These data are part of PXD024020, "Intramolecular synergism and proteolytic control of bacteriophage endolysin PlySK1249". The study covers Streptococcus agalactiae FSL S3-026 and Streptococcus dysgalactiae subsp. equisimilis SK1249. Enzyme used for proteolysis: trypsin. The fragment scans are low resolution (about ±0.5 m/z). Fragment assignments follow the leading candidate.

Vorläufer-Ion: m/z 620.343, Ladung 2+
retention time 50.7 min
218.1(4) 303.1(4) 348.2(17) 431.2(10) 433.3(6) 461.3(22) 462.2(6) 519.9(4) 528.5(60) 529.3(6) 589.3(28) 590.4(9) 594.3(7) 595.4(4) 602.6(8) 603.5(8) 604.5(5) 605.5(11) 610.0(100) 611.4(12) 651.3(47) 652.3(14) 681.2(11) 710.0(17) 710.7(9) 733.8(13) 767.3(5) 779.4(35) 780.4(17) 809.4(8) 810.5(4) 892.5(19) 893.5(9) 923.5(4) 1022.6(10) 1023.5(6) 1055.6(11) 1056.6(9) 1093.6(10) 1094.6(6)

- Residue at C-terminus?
  Lysine (K).

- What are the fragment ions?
  y2 = 218.1 | b3 = 348.2 | y4 = 431.2 | a4 = 433.3 | b4 = 461.3 | b4 isotope = 462.2 | y9++ = 528.5 | b5 = 589.3 | b5 isotope = 590.4 | y5 = 594.3 | precursor-H2O++ = 611.4 | y6 = 651.3 | y6 isotope = 652.3 | y7 = 779.4 | y7 isotope = 780.4 | b7 = 809.4 | b7 isotope = 810.5 | y8 = 892.5 | y8 isotope = 893.5 | b8 = 923.5 | b9 = 1022.6 | b9 isotope = 1023.5 | y9 = 1055.6 | y9 isotope = 1056.6 | b10 = 1093.6 | b10 isotope = 1094.6

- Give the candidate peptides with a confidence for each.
  ALYLQGYNVAK [almost certain]

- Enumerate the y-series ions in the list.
  y2, y4, y5, y6, y7, y8 and y9.

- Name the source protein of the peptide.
  5'-nucleotidase, lipoprotein e(P4) family (QP229_07460, A0AAW6Y0C0, Streptococcus agalactiae), residues 74 to 84; the same sequence is also encoded elsewhere (other genes: 2).

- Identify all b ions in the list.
  b3, b4, b5, b7, b8, b9 and b10.

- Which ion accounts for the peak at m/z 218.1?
  The peak at m/z 218.1 is the ion y2, which here means the last 2 residues (AK), charge 1+.